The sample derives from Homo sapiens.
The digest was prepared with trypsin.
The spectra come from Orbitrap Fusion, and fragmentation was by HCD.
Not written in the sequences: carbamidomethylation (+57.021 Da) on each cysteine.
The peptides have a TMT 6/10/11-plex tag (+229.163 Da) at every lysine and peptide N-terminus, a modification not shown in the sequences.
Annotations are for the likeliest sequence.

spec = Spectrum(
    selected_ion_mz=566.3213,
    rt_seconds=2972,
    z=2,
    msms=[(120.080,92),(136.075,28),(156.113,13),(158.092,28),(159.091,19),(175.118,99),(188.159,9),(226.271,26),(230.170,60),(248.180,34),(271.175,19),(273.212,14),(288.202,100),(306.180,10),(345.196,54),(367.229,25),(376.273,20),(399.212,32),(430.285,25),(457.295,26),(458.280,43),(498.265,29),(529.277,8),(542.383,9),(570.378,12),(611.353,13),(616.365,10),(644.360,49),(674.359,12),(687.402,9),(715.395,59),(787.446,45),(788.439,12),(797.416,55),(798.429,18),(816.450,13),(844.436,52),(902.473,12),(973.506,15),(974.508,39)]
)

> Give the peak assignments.
y1: 175.118
y2: 288.202
y5: 674.359
y6: 787.446
b1: 345.196
b2: 458.280
b3: 644.360
b4: 715.395
b5: 844.436
y1-17: 158.092
y2-17: 271.175
a2: 430.285
a3: 616.365
a4: 687.402
imm W: 159.091
whole tag: 230.170

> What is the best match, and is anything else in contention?
DIWAELR (confidence 0.99)